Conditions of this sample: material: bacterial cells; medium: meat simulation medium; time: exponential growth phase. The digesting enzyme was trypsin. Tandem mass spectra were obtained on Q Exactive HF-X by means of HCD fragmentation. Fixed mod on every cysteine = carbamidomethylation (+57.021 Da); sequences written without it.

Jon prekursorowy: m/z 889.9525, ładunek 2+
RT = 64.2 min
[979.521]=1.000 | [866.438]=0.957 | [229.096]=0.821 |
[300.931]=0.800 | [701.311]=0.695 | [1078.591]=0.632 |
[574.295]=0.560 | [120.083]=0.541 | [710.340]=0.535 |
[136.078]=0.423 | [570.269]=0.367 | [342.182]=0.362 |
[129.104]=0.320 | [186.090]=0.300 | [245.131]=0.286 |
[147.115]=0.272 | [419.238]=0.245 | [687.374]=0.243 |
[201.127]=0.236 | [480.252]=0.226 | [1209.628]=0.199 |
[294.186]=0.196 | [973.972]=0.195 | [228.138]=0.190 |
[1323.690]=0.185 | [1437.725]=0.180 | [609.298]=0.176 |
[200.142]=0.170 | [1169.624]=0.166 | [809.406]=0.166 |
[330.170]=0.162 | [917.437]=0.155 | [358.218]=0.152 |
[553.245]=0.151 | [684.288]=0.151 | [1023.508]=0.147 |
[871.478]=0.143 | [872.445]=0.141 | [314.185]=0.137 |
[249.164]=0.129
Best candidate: [+43.0058]-ANLNNMVIGVTEGFEK
Assignment confidence: 80%
Measured neutral mass: 1777.890 Da
Assigned peaks:
147.115	y1
480.252	y4
609.298	y5
710.340	y6
809.406	y7
866.438	y8
979.521	y9
1078.591	y10
1209.628	y11
1323.690	y12
1437.725	y13
229.096	b2
342.182	b3
570.269	b5
701.311	b6
129.104	y1-H2O
553.245	b5-NH3
684.288	b6-NH3
314.185	a3
200.142	internal NL-CO
201.127	internal VT
228.138	internal NL
330.170	internal VTE
120.083	immonium F